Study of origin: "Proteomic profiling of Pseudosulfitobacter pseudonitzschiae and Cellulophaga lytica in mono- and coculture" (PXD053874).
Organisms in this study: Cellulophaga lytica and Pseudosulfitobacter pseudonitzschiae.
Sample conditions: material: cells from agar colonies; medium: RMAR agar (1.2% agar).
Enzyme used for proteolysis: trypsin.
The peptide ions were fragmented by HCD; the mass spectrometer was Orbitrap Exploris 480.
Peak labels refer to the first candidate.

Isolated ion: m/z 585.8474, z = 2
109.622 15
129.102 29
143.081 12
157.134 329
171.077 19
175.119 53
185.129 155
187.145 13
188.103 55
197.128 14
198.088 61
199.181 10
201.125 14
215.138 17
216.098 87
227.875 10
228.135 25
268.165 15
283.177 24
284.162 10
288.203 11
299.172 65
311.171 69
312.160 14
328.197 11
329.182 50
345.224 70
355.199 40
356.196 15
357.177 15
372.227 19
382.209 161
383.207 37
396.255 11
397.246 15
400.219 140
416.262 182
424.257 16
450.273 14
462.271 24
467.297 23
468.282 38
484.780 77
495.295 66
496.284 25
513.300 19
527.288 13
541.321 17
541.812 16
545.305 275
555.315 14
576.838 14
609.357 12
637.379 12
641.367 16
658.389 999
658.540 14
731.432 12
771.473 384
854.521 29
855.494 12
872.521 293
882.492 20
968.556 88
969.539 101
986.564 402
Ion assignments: {"157.134": "a2", "175.119": "y1", "185.129": "b2", "187.145": "TI-CO internal", "188.103": "NT-CO internal", "197.128": "TI-H2O internal", "198.088": "NT-H2O internal", "215.138": "TI internal", "216.098": "NT internal", "228.135": "LN internal", "288.203": "y2", "299.172": "b3", "311.171": "LNT-H2O internal", "328.197": "y3-NH3", "329.182": "LNT internal", "345.224": "y3", "372.227": "a4", "382.209": "b4-H2O", "400.219": "b4", "416.262": "y4", "484.780": "y9-H2O 2+", "495.295": "b5-H2O", "513.300": "b5", "541.321": "y10-H2O 2+", "541.812": "y10-NH3 2+", "545.305": "y5", "576.838": "p-H2O 2+", "609.357": "b6-NH3", "641.367": "y6-NH3", "658.389": "y6", "771.473": "y7", "855.494": "y8-NH3", "872.521": "y8", "968.556": "y9-H2O", "969.539": "y9-NH3", "986.564": "y9"}
Likeliest peptide: ALNTILEAGLR
Match confidence: confident, 99%
Molecular formula: C51H91N15O16; Error: +2.9 ppm; Bond coverage: 9 of 10; Residues the ladder does not order: A1-L2